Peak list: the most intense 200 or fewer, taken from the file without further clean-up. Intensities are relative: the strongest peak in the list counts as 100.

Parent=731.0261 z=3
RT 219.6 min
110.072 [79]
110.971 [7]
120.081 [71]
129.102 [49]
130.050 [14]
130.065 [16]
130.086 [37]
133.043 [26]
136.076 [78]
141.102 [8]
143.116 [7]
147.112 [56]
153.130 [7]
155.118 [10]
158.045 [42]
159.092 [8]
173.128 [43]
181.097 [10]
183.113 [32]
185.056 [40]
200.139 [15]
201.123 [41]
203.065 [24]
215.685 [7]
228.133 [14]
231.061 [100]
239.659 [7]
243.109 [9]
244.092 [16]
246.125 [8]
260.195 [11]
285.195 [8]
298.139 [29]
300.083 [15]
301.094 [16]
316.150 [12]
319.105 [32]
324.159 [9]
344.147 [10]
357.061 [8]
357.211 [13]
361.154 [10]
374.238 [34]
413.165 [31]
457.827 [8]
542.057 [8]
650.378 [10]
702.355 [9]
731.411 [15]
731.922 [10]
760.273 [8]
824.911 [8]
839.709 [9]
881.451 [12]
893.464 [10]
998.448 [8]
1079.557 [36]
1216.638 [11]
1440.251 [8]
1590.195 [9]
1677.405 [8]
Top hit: N(deam)DLSIC(cam)GTLHSVDQYLNIK
Assignment confidence: near certain
Precursor mass error: -2.8 ppm | Source protein: U6 snRNA-associated Sm-like protein LSm2 (LSM2, Q9Y333) | Position in protein: 21-39 | Organism: Homo sapiens | Precursor neutral mass: 2190.056 Da | Residues the ladder does not order: N1-D2, S4-L9, S11-V12, D13-Q14, Y15-L16
Explained peaks:
110.072  H immonium
129.102  y1-H2O
130.086  y1-NH3
133.043  C(cam) immonium
136.076  Y immonium
147.112  y1
173.128  internal LS-CO
183.113  internal LS-H2O
200.139  internal LN-CO
201.123  internal LS
203.065  a2
228.133  internal LN
231.061  b2
244.092  internal DQ
260.195  y2
301.094  internal C(cam)GT-H2O
316.150  a3
319.105  internal C(cam)GT
344.147  b3
357.211  y3-NH3
361.154  internal SIC(cam)
374.238  y3
413.165  b4-H2O
650.378  y5
893.464  y7
1079.557  y9
1216.638  y10

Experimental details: Taxonomy: Homo sapiens. Recorded for this sample: strain: HUVEC (primary human umbilical vein endothelial cells); material: endothelial cells; treatment: interleukin 1-beta; extract: cytoplasmic fraction; method: Q Exactive, data-dependent acquisition, label-free. Enzyme used for proteolysis: trypsin. The technique used to fragment the peptides was HCD.